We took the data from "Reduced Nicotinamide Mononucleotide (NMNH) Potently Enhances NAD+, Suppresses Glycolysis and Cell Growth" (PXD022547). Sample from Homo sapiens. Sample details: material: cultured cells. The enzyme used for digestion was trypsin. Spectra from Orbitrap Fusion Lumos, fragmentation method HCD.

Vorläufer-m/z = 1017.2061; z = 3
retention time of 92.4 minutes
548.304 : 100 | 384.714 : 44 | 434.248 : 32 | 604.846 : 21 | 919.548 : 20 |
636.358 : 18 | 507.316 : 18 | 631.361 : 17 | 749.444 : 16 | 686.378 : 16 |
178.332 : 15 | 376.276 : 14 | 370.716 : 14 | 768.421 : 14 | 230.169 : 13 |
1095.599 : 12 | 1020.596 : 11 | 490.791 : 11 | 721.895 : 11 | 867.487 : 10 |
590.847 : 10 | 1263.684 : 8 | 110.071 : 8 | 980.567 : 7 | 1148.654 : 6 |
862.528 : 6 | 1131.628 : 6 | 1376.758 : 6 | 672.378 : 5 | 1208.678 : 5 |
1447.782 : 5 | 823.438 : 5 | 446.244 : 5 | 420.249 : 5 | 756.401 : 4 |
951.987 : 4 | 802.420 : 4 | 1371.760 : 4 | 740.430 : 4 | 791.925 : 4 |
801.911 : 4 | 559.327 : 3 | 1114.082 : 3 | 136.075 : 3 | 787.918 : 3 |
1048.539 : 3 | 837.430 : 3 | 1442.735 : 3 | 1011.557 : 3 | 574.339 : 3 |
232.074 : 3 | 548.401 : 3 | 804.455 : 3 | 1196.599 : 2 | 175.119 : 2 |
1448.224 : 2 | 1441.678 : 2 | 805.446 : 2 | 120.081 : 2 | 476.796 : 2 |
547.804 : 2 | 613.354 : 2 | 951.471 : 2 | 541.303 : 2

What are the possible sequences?
1. [+229.1629]-AATTGHVIDIYAC[+57.0215]ALDQTGLLEMK[+229.1629] (0.99)

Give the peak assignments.
b9 2+ (548.304); b6 2+ (384.714); b7 2+ (434.248); b10 2+ (604.846); y6 (919.548); y3 (636.358); y2 (507.316); b5 (631.361); y4 (749.444); b11 2+ (686.378); y1 (376.276); b6 (768.421); intact tag (230.169); b9 (1095.599); y7 (1020.596); b8 2+ (490.791); b12 2+ (721.895); b7 (867.487); y9 (1263.684); H immonium (110.071); b8 (980.567); y8 (1148.654); y5 (862.528); y8-NH3 (1131.628); y10 (1376.758); b10 (1208.678); b13 2+ isotope (802.420); a6 (740.430); b13 2+ (801.911); Y immonium (136.075); b14 2+ (837.430); b4 (574.339); internal AC[+57.0215] (232.074); b5-H2O (613.354)